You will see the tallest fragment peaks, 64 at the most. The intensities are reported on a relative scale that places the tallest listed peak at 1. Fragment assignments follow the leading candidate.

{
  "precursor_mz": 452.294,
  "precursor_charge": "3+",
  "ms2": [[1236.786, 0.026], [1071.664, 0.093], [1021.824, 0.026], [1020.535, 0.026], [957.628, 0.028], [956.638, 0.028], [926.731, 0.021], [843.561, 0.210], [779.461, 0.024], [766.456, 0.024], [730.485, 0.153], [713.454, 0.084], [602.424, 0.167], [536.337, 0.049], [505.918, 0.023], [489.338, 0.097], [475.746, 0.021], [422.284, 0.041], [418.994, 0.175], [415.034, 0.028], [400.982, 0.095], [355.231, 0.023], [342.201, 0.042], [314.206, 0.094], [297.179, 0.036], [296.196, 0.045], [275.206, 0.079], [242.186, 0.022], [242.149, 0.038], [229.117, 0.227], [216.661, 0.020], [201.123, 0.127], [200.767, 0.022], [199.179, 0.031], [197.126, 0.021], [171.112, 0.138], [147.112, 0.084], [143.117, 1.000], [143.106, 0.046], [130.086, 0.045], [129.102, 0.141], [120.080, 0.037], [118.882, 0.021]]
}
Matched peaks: 147.112 is y1, 275.206 is y2, 489.338 is y4, 602.424 is y5, 730.485 is y6, 843.561 is y7, 422.284 is y7^2+, 956.638 is y8, 1071.664 is y9, 536.337 is y9^2+, 171.112 is b2, 129.102 is y1-H2O, 130.086 is y1-NH3, 713.454 is y6-NH3, 143.117 is a2, 201.123 is internal LN(+0.98)-CO, 229.117 is internal LN(+0.98), 242.149 is internal LQ, 242.186 is internal LK, 342.201 is internal ILN(+0.98), 355.231 is internal LLQ, 957.628 is y8 isotope
What it could be:
#1 GILN(+0.98)LLQLTLKK, very strong, 99%
Modifications: deamidation on N4
Elemental formula: C63H115N15O17
Theoretical neutral mass: 1353.8595 Da
Explained intensity: 77%
Cleavages seen: 9 of 11
Precursor neutral mass: 1353.860 Da
Order not shown by the fragments: G1-I2, T9-L10

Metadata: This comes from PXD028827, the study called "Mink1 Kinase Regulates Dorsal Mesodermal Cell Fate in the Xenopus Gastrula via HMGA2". Sample species: Xenopus tropicalis. The sample: material: whole embryo lysate, soluble fraction; genotype: mink1 crispant; treatment: Cas9 with mink1 sgRNA injection; time: stage 10. Spectra were acquired on LTQ Orbitrap Elite.